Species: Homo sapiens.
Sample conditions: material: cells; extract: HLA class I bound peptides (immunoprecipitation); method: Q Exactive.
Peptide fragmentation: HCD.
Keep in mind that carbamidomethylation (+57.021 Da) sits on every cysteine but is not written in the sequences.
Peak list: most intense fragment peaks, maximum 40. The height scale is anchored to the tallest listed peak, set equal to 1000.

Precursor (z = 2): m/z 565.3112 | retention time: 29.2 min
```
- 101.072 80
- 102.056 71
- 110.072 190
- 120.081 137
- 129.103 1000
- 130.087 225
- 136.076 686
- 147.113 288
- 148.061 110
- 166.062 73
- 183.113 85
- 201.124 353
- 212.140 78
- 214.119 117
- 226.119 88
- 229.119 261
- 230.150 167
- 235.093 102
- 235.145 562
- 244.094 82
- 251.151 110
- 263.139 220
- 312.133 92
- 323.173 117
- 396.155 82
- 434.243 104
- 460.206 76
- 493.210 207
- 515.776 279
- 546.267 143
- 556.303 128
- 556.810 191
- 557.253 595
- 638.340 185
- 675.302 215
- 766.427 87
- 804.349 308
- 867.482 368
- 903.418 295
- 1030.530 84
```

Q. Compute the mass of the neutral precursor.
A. Applying (m/z − 1.00728) × 2 yields 1128.608 Da.

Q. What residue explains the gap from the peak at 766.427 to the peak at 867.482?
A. Between the peaks lies a gap of 101.055, matching threonine (T), for which the residue mass is 101.048.

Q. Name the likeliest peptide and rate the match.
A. {"VYTKMMTKK": "99%"}

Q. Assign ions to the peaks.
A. [(147.113, "y1 +K"), (638.340, "y5"), (766.427, "y6 +K"), (867.482, "y7 +T"), (434.243, "y7²⁺"), (515.776, "y8²⁺ +Y"), (263.139, "b2 +VY"), (129.103, "y1-H2O"), (130.087, "y1-NH3"), (235.145, "a2"), (556.303, "p-H2O²⁺"), (136.076, "Y immonium")]